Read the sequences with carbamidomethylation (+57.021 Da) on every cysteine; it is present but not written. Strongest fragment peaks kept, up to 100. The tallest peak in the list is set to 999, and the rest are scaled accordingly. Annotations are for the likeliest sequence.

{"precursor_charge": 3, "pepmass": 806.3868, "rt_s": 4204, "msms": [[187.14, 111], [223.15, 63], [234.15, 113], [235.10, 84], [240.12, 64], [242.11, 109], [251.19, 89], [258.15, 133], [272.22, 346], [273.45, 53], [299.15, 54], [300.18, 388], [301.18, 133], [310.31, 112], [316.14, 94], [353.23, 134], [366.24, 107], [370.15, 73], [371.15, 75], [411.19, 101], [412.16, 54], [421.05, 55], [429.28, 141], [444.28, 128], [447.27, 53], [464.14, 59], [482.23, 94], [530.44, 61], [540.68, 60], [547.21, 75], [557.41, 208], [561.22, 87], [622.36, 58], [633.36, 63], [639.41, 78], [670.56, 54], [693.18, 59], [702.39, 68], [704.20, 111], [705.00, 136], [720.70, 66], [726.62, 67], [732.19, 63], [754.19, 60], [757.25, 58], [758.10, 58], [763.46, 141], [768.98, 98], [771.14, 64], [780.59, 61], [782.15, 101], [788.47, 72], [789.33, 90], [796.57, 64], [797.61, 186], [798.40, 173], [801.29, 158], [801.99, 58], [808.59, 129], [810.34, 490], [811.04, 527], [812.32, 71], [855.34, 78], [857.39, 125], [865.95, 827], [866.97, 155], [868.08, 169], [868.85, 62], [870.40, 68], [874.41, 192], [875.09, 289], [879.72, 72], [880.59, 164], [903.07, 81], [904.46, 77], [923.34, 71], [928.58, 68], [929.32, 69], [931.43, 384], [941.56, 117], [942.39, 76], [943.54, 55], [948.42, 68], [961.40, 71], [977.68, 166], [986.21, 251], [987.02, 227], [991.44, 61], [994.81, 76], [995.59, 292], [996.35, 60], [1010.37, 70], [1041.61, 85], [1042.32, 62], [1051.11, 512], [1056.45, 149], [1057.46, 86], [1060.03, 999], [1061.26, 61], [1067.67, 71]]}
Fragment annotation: 310.31 = y2 | 411.19 = y3 | 482.23 = y4 | 870.40 = y7 | 941.56 = y8 | 1056.45 = y9 | 704.20 = y12++ | 810.34 = y14++ | 874.41 = y15++ | 931.43 = y16++ | 768.98 = y19+++ | 300.18 = b2 | 429.28 = b3 | 557.41 = b4 | 272.22 = a2 | 942.39 = y8 isotope | 1057.46 = y9 isotope
Sequences that fit:
1. IWEQIQPDLHTN[Deamidated]AECVATYK | good, 95%
Calculated monoisotopic mass: 2416.1369 Da | Error: +0.7 ppm | Intensity explained: 23% | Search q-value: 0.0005 | Protein match: Aminoacyl tRNA synthase complex-interacting multifunctional protein 1 (Aimp1, P31230) | Taxon: Mus musculus | Neutral mass: 2416.139 Da | Order not shown by the fragments: P7-D8, L9-T11, E14-V16, Y19-K20

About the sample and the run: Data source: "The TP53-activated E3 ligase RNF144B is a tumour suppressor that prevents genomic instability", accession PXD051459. The biological source of the sample is Mus musculus. Sample details: material: oncogene-expressing (E1A, HRas G12V) mouse embryonic fibroblasts; genotype: control shRNA (Renilla); medium: DMEM with 10% FBS. The proteins underwent trypsin digestion. Precursors were fragmented using HCD; instrument: Orbitrap Eclipse. Low-resolution MS/MS; allow 0.5 m/z on fragment masses.